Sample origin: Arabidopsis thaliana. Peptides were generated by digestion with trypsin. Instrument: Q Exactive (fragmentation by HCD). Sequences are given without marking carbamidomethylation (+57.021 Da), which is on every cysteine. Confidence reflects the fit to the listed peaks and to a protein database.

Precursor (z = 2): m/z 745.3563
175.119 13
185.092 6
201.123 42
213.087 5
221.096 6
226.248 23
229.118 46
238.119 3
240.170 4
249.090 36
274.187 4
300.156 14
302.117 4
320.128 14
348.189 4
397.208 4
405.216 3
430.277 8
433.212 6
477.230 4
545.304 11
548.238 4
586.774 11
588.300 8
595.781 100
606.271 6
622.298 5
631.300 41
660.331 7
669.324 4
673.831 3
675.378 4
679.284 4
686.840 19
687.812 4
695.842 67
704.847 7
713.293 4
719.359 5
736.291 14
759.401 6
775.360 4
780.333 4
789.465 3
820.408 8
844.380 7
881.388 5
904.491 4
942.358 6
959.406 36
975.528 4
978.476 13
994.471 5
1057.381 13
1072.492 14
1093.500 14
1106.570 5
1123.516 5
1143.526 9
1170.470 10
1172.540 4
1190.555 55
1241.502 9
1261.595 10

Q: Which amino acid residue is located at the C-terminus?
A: Lysine, K.

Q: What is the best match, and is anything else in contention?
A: DIAPDGTTLEESNK
Match confidence: 0.99
Could also be: none close

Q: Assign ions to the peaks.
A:
* 595.781 = y11^2+
* 1190.555 = y11
* 229.118 = b2
* 201.123 = a2
* 631.300 = y12^2+
* 1093.500 = y10
* 300.156 = b3
* 978.476 = y9
* 586.774 = y11-H2O^2+
* 1261.595 = y12
* 820.408 = y7
* 606.271 = y5
* 185.092 = internal PD-CO
* 213.087 = internal PD
* 719.359 = y6
* 622.298 = y12-H2O^2+
* 397.208 = b4
* 348.189 = y3
* 1172.540 = y11-H2O
* 477.230 = y4

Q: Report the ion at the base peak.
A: Assignment for m/z 595.781: y11^2+, i.e. the last 11 residues (PDGTTLEESNK), charge 2+.